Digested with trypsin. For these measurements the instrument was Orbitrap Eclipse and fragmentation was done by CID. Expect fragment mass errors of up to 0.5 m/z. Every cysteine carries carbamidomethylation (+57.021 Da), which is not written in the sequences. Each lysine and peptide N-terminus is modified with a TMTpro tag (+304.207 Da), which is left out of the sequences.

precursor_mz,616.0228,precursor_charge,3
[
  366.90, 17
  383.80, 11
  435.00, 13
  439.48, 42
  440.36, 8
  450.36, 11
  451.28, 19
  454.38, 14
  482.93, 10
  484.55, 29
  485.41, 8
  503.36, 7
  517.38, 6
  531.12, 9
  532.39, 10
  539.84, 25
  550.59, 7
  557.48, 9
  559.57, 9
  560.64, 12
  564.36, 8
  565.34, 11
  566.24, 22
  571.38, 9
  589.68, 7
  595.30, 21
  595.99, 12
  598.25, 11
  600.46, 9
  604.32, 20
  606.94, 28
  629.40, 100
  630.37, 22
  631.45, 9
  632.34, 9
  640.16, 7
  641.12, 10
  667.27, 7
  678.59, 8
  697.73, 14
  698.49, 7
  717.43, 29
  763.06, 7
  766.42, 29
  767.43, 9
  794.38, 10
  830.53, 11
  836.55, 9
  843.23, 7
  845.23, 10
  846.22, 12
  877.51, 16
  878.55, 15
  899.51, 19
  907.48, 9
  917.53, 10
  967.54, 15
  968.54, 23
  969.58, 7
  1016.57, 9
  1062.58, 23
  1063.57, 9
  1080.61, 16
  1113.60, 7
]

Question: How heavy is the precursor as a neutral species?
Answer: Neutral mass: 1845.047 Da; formula: (m/z − 1.00728) × 3.

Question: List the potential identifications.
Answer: ADLILSYHPPIFR
Estimated probability: 99%

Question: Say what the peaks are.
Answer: 383.80: y6++ | 532.39: y4 | 565.34: y9++ | 600.46: b8-H2O++ | 604.32: b3 | 629.40: y5 | 630.37: y5 iso1 | 678.59: y11++ | 717.43: b4 | 763.06: b11++ | 766.42: y6 | 767.43: y6 iso1 | 830.53: b5 | 836.55: b12++ | 899.51: b6-H2O | 917.53: b6 | 1016.57: y8 | 1062.58: b7-H2O | 1063.57: b7-H2O iso1 | 1080.61: b7

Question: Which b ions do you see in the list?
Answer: b3, b4, b5, b6, b7, b11 and b12.